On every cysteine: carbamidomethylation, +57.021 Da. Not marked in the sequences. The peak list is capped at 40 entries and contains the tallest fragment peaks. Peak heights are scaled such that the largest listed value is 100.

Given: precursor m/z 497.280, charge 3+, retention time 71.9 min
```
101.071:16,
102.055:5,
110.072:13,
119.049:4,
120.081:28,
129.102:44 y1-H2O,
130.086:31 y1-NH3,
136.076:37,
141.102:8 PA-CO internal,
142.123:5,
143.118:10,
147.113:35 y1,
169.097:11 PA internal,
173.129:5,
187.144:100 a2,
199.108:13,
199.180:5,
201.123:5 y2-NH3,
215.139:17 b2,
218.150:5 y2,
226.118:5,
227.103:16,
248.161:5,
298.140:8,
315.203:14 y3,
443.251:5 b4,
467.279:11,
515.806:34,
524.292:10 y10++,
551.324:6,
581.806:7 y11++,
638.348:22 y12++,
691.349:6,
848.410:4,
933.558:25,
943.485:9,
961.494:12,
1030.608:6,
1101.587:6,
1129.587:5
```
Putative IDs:
  TLLDSLRTTSSPAK (confidence 0.99)
Modifications: none; Calculated mass: 1488.8148 Da; Bonds covered: 6 of 13; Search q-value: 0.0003; Protein match: RRP12-like protein (Rrp12, Q6P5B0); Residues: 821-834; Precursor neutral mass: 1488.818 Da

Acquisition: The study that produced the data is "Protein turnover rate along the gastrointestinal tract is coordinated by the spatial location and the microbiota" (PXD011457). The sample was prepared from Mus musculus. Sample details: fraction: SAX fraction pH 11. enzyme=trypsin. Dissociation method: HCD.